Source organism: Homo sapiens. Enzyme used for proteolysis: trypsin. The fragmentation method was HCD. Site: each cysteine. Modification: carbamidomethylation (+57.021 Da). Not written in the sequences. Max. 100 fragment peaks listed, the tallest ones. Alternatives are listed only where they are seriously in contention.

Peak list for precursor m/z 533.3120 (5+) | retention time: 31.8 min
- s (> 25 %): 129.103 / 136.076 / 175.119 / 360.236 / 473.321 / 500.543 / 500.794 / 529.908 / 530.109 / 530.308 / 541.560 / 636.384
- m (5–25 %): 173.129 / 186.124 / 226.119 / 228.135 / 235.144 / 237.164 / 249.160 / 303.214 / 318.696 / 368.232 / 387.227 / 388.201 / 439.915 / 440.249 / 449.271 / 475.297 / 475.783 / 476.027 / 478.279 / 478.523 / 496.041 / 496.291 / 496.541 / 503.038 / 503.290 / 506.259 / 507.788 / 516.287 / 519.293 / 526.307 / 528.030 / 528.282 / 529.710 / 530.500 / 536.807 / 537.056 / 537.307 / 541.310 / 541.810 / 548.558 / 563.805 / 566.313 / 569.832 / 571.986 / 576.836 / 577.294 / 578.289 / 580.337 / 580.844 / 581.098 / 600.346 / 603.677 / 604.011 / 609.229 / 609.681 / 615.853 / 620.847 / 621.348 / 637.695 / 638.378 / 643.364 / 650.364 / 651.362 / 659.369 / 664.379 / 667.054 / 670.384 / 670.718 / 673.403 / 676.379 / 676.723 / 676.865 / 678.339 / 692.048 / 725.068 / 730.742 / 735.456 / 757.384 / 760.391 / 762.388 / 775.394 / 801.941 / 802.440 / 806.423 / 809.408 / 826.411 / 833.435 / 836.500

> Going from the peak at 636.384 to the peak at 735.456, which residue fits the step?
It works out to 99.072, which fits valine (V) (residue mass 99.068).

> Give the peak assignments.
{"136.08": "imm(Y)", "175.12": "y(1)", "186.12": "internal KG", "237.16": "y(4)++", "303.21": "y(2)", "318.70": "y(5)++", "360.24": "y(3)", "368.23": "y(6)++", "387.23": "b(10)+++", "439.92": "b(12)+++", "440.25": "b(12)+++ M+1", "449.27": "y(12)+++", "473.32": "y(4)", "475.30": "y(8)++", "478.28": "y(13)+++", "516.29": "b(9)++", "529.71": "parent-H2O^5", "529.91": "parent-NH3^5", "530.11": "parent-NH3^5 M+1", "530.31": "parent-NH3^5 M+2", "571.99": "b(16)+++", "580.34": "b(10)++", "580.84": "b(10)++ M+1", "609.68": "b(17)+++", "615.85": "b(11)++", "636.38": "y(5)", "643.36": "b(18)+++", "650.36": "b(12)-H2O++", "659.37": "b(12)++", "673.40": "y(12)++", "730.74": "b(20)+++", "735.46": "y(6)", "836.50": "y(7)"}

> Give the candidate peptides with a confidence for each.
[Acetyl]-GDKGTRVFKKASPNGKLTVYLGKR, 99%

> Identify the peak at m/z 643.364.
m/z 643.364 is due to b(18)+++, that is, the first 18 residues (GDKGTRVFKKASPNGKLT), charge 3+.

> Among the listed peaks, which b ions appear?
b9, b10, b11, b12, b16, b17, b18 and b20.

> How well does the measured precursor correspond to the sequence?
From the calculated m/z, 533.3088, an error of +5.9 ppm follows.

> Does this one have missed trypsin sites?
6 skipped, after K3, R6, K9, K10, K16 and K23.